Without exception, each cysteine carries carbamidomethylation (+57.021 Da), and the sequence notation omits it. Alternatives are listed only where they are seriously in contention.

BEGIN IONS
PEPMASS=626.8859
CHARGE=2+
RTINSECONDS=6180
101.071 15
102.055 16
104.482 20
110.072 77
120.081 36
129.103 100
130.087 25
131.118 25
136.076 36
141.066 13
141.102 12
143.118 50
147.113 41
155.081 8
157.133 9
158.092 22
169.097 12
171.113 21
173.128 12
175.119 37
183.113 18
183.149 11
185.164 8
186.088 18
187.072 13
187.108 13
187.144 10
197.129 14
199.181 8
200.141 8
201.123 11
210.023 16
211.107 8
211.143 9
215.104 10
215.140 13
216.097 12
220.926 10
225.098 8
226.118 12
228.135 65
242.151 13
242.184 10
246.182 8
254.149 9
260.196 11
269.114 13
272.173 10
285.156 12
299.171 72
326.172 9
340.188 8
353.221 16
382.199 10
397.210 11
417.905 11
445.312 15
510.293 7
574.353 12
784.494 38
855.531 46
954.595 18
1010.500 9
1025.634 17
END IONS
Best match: INAVAPIEGLKK 0.98
Theoretical neutral mass: 1251.7551 Da
Explained intensity: 42%
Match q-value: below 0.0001
Source protein: 4-aminobutyrate transaminase (gabT_1, A0ABR4RCY6)
Ions assigned: 102.055 -> imm(E); 129.103 -> y1-H2O; 130.087 -> y1-NH3; 147.113 -> y1; 200.141 -> a2; 211.107 -> b2-NH3; 228.135 -> b2; 242.151 -> int(AVA); 285.156 -> int(NAV); 299.171 -> b3; 340.188 -> int(PIE); 397.210 -> int(PIEG); 445.312 -> y4; 510.293 -> int(PIEGL); 574.353 -> y5; 784.494 -> y7; 855.531 -> y8; 954.595 -> y9; 1025.634 -> y10

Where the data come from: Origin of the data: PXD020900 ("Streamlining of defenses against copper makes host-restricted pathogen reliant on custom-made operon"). Derived from Bordetella bronchiseptica. Sample details: material: cells; medium: Stainer-Scholte medium. Cleaved with trypsin. Spectra from Q Exactive.